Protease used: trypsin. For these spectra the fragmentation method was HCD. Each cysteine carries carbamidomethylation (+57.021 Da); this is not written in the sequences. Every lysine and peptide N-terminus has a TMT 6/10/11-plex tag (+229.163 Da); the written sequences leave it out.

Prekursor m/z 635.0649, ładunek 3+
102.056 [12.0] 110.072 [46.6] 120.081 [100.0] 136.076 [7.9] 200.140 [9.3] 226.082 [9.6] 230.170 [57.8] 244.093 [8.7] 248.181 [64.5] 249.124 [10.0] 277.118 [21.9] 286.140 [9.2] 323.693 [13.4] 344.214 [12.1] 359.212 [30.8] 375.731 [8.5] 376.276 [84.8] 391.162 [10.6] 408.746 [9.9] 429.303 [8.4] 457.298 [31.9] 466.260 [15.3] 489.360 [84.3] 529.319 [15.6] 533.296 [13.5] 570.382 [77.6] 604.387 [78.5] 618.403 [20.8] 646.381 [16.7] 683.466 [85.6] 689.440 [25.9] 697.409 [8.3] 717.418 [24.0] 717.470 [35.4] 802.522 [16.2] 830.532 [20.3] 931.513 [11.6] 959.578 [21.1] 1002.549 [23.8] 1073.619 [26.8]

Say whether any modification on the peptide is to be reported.
None to report.

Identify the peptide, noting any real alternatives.
NLLIFENLIDLK
Certainty: secure, 99%

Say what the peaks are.
102.06 = Imm-E, 120.08 = Imm-F, 226.08 = int EN-H2O, 230.17 = cleaved tag, 244.09 = int EN, 249.12 = int FE-CO, 277.12 = int FE, 344.21 = b1, 376.28 = y1, 391.16 = int FEN, 429.30 = a2, 457.30 = b2, 489.36 = y2, 570.38 = b3, 604.39 = y3, 683.47 = b4, 717.47 = y4, 830.53 = b5, 959.58 = b6, 1073.62 = b7

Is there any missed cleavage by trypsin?
None present.

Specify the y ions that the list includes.
y1, y2, y3 and y4.

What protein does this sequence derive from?
DNA-dependent protein kinase catalytic subunit (PRKDC, P78527), residues 1974 to 1985.